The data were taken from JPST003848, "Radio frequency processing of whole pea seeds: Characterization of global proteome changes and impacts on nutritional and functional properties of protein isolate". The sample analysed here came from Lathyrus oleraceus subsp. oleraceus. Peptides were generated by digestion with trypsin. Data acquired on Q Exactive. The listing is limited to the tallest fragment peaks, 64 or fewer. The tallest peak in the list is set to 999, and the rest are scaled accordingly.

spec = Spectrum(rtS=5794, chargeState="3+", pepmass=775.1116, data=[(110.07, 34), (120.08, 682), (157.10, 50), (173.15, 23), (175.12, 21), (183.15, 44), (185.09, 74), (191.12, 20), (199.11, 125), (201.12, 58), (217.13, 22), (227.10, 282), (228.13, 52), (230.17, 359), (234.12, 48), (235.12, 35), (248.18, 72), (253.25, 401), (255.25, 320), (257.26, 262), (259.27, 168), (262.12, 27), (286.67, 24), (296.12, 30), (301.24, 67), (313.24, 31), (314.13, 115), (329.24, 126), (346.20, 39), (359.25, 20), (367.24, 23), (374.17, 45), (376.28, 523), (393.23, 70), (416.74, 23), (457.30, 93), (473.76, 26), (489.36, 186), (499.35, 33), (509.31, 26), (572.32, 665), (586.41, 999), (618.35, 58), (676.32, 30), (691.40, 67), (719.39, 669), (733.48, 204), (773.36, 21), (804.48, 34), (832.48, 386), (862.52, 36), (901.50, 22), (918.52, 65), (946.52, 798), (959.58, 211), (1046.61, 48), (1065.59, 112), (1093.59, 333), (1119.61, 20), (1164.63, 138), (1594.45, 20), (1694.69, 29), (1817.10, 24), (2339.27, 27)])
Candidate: (tmt)-VQDFLNFAISPEFPLK(tmt)
ID confidence: near certain, 99%
Alternatives: -
PTMs: a TMT 6/10/11-plex tag on the N-terminus and a TMT 6/10/11-plex tag on K16 | Molecular formula: C106[13C]8H173N21[15N]2O28 | Calculated mass: 2322.3030 Da | Precursor error: +4.3 ppm | Matched intensity: 80% | Bonds covered: 15 of 15 | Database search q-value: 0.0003 | Protein match: Serine hydroxymethyltransferase (KIW84_015154, A0A9D5H0J0) | Taxon: Pisum sativum | Observed mass: 2322.313 Da | Order not fixed by the main ion series: none
Peak assignments: 120.08: immonium F, 157.10: internal SP-CO, 185.09: internal SP, 199.11: internal PE-CO, 201.12: internal IS, 227.10: internal PE, 228.13: internal LN, 230.17: tag ion, 234.12: internal NF-CO, 262.12: internal NF, 296.12: internal SPE-H2O, 301.24: a1, 314.13: internal SPE, 329.24: b1, 359.25: y1-NH3, 367.24: y4^2, 374.17: internal PEF, 376.28: y1, 457.30: b2, 489.36: y2, 572.32: b3, 586.41: y3, 691.40: a4, 719.39: b4, 733.48: y4, 804.48: a5, 832.48: b5, 862.52: y5, 918.52: a6, 946.52: b6, 959.58: y6, 1046.61: y7, 1065.59: a7, 1093.59: b7, 1164.63: b8